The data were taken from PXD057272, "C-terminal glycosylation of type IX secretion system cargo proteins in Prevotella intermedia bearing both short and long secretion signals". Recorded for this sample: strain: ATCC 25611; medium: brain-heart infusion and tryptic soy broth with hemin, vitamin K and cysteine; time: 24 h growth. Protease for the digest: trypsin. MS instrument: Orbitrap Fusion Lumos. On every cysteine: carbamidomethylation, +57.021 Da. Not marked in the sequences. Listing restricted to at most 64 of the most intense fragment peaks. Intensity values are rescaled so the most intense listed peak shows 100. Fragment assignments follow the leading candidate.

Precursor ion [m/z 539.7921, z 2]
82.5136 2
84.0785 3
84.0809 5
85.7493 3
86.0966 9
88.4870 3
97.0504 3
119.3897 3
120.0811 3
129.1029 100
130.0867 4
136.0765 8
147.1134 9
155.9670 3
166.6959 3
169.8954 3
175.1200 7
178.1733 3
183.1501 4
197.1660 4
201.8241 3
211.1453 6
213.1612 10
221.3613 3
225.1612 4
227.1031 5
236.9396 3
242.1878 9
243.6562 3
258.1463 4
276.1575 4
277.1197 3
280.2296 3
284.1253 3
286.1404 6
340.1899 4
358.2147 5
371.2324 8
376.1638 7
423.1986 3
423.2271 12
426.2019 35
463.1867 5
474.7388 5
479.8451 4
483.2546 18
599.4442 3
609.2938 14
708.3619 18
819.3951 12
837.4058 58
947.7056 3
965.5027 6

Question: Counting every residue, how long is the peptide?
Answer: Residue count: 9.

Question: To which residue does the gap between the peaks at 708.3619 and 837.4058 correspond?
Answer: Between the peaks lies a gap of 129.0439, matching glutamate (E), for which the residue mass is 129.0426.

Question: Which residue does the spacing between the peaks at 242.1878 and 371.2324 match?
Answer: The difference is 129.0446, which corresponds to glutamate (E), residue mass 129.0426.

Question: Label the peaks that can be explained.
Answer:
147.1134 → y1 +K
276.1575 → y2 +E
423.2271 → y3 +F
609.2938 → y5 +AD
708.3619 → y6 +V
837.4058 → y7 +E
965.5027 → y8 +K
483.2546 → y8++
242.1878 → b2 +LK
371.2324 → b3 +E
129.1029 → y1-H2O
130.0867 → y1-NH3
258.1463 → y2-H2O
819.3951 → y7-H2O
474.7388 → y8-NH3++
225.1612 → b2-NH3
277.1197 → int(FE)
286.1404 → int(VAD)
463.1867 → int(ADFE)
84.0809 → immonium K-NH3
86.0966 → immonium L/I
120.0811 → immonium F

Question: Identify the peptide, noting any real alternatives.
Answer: LKEVADFEK 0.99

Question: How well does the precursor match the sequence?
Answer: m/z (calc) = 539.7926; error = -0.9 ppm.

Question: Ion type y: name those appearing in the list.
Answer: y1, y2, y3, y5, y6, y7 and y8.

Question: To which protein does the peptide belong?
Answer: prolyl oligopeptidase (D2S45_03115, A0A3R8HQD1), residues 84 to 92 (not unique: other genes encoding it, 12).

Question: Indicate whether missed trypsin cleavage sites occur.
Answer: No cut occurred after K2, so the count is 1.